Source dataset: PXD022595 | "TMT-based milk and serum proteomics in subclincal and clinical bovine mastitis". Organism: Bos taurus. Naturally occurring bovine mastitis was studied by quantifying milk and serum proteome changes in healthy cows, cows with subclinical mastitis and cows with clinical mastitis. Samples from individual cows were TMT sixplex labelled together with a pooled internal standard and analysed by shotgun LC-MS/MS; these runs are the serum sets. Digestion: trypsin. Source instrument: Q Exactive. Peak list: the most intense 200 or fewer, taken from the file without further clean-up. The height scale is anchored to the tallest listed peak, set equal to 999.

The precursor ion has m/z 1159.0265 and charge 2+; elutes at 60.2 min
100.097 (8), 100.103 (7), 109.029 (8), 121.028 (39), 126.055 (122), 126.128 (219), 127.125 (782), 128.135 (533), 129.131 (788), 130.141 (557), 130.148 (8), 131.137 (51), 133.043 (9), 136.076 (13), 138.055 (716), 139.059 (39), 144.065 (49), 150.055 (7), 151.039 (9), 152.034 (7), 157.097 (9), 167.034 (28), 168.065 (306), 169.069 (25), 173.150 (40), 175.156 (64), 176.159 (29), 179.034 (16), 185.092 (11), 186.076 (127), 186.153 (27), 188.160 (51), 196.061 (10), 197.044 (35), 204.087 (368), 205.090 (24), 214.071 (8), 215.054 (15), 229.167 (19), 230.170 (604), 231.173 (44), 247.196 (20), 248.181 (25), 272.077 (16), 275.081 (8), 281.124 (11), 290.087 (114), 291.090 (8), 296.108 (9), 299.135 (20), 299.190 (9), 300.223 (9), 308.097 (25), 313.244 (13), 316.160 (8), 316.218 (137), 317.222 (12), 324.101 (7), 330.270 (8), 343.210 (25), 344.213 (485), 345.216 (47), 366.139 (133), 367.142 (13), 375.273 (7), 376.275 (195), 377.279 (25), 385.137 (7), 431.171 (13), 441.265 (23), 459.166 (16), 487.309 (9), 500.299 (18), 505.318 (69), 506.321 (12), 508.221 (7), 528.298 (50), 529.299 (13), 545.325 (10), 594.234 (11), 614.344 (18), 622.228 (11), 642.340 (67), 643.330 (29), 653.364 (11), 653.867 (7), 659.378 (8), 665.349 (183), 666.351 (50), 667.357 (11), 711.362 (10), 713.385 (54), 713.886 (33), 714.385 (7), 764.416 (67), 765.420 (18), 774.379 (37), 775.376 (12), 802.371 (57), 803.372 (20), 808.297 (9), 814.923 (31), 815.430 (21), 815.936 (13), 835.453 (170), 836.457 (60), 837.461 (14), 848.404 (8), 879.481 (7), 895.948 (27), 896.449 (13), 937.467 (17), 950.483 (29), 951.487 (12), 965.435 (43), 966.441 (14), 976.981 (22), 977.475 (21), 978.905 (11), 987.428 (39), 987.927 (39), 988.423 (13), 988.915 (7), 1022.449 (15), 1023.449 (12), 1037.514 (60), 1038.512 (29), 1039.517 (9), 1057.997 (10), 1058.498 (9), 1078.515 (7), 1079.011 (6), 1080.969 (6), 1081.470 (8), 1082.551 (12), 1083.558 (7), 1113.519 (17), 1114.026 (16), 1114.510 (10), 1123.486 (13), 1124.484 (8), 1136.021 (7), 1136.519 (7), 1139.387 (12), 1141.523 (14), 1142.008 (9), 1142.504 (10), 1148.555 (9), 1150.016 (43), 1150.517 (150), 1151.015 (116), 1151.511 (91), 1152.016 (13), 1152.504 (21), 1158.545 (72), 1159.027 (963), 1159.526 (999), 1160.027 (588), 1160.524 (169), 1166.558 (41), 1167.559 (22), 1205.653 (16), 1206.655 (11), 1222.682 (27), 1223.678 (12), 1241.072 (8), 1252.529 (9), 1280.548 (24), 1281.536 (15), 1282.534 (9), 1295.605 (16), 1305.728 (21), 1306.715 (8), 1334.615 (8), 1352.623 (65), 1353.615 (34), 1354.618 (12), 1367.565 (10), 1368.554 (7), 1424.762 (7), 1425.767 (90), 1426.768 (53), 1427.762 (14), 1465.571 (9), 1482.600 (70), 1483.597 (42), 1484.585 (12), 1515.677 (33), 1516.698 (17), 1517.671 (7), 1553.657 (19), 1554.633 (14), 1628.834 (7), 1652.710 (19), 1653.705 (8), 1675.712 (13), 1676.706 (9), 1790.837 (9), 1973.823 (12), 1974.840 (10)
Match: [TMT6plex]-NPSNC[Carbamidomethyl]YGEESN[Deamidated]AVC[Carbamidomethyl]EK[TMT6plex], 0.99
Theoretical neutral mass: 2316.0404 Da; Explained intensity: 72%; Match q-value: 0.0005; Organism: Bos taurus; Precursor neutral mass: 2316.038 Da
What each peak is:
ion	m/z
parent++ isotope	1159.526
parent++	1159.027
tag reporter	129.131
tag reporter	127.125
intact tag	230.170
parent++ 2nd isotope	1160.027
tag reporter	130.141
tag reporter	128.135
b1	344.213
tag reporter	126.128
y1	376.275
y3	665.349
y5	835.453
parent++ 3rd isotope	1160.524
parent-NH3++	1150.517
a1	316.218
parent-NH3++ isotope	1151.015
parent-NH3++ 2nd isotope	1151.511
b11	1482.600
y2	505.318
y4	764.416
b4	642.340
y10	1352.623
y7	1037.514
y5 isotope	836.457
b5	802.371
tag reporter	131.137
y3 isotope	666.351
b3	528.298
b1 isotope	345.216
intact tag isotope	231.173
parent-H2O++	1150.016
b6	965.435
b11 isotope	1483.597
y8	1166.558
y15++	987.428
y15++ isotope	987.927
a5	774.379
y10 isotope	1353.615
y11	1515.677
y6	950.483
y7 isotope	1038.512
y1 isotope	377.279
b9	1280.548
b2	441.265
y8 isotope	1167.559
internal PSN	299.135
b5 isotope	803.372
b13	1652.710
a4	614.344
y4 isotope	765.420
a3	500.299
y9	1295.605
internal PSNC[Carbamidomethyl]	459.166
b7	1022.449
b6 isotope	966.441
y5 2nd isotope	837.461
y12	1675.712
parent-NH3++ 3rd isotope	1152.016
b3 isotope	529.299
imm. Y	136.076
y15++ 2nd isotope	988.423
y2 isotope	506.321
y6 isotope	951.487
b7 isotope	1023.449
a1 isotope	317.222
y10 2nd isotope	1354.618
y15	1973.823
a5 isotope	775.376
internal PSN-H2O	281.124
internal PSNC[Carbamidomethyl]Y	622.228
y15-NH3++	978.905
y3 2nd isotope	667.357
b10	1367.565
y15 isotope	1974.840
imm. C(cam)	133.043
y2-H2O	487.309
y7 2nd isotope	1039.517
y12 isotope	1676.706
y8-H2O	1148.555
b11-NH3	1465.571
y10-H2O	1334.615
tag reporter	130.148
b13 isotope	1653.705